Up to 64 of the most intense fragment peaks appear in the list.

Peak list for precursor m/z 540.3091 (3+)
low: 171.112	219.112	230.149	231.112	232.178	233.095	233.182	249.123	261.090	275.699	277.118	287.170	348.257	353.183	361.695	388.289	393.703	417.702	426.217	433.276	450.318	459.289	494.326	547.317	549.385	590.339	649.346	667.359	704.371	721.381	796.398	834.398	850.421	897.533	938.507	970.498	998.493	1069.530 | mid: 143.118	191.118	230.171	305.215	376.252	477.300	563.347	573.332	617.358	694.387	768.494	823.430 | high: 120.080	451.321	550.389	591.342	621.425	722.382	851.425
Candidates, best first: {"(tmtpro)-ATNMEFAVK(tmtpro)": 0.99}
PTMs: a TMTpro tag on the N-terminus and a TMTpro tag on K9 | Calculated mass: 1617.9046 Da | Share of listed intensity explained: 90% | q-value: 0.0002 | Observed mass: 1617.905 Da | Residues whose order the peaks leave open: none
Ions assigned:
mz,ion
120.080,F immonium
143.118,AV-28 internal
171.112,AV internal
191.118,FA-28 internal
219.112,FA internal
233.095,ME-28 internal
249.123,EF-28 internal
261.090,ME internal
275.699,y2^2+
277.118,EF internal
305.215,tag ion
348.257,a1
376.252,b1
451.321,y1
459.289,b2-18
477.300,b2
550.389,y2
563.347,a3
573.332,b3-18
591.342,b3
621.425,y3
694.387,a4
704.371,b4-18
722.382,b4
768.494,y4
823.430,a5
834.398,b5-17
851.425,b5
897.533,y5
970.498,a6
998.493,b6
1069.530,b7

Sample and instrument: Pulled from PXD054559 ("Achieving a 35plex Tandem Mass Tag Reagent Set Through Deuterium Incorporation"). Organism: Homo sapiens. Sample details: material: cells. Digestion of the proteins employed trypsin. Frag. method: HCD.